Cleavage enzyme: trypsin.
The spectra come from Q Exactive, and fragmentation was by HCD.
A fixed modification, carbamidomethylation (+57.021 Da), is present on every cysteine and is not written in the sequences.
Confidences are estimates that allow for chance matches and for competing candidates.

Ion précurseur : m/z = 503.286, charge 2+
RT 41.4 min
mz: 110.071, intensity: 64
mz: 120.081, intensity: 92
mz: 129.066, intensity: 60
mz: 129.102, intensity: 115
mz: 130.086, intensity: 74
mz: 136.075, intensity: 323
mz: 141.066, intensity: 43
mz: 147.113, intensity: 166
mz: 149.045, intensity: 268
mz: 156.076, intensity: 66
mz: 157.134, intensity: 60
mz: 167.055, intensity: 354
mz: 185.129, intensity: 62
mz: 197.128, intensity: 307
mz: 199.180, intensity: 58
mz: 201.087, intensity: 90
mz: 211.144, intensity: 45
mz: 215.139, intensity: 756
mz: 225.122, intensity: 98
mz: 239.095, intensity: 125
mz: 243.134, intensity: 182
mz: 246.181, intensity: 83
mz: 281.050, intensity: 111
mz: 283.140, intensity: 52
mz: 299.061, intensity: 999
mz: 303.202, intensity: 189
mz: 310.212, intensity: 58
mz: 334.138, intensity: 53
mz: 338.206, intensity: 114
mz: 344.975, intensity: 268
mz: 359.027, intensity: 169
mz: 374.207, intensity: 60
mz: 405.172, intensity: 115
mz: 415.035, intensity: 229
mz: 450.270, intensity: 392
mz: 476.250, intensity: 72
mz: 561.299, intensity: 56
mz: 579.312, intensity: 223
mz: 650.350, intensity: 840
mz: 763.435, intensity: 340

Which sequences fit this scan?
ELIAEFGVK 0.99

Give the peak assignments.
y(1)+ +K (147.11) | y(2)+ +V (246.18) | y(3)+ +G (303.20) | y(4)+ +F (450.27) | y(5)+ +E (579.31) | y(6)+ +A (650.35) | y(7)+ +I (763.44) | b(2)+ +EL (243.13) | y(1)-H2O+ (129.10) | y(1)-NH3+ (130.09) | y(5)-H2O+ (561.30) | b(2)-H2O+ (225.12) | b(3)-H2O+ (338.21) | a(2)+ (215.14) | int IA-CO (157.13) | int IA (185.13) | int AE (201.09) | int EFG (334.14) | F immonium (120.08)

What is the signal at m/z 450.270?
The ion y(4)+ accounts for m/z 450.270: the last 4 residues (FGVK), charge 1+.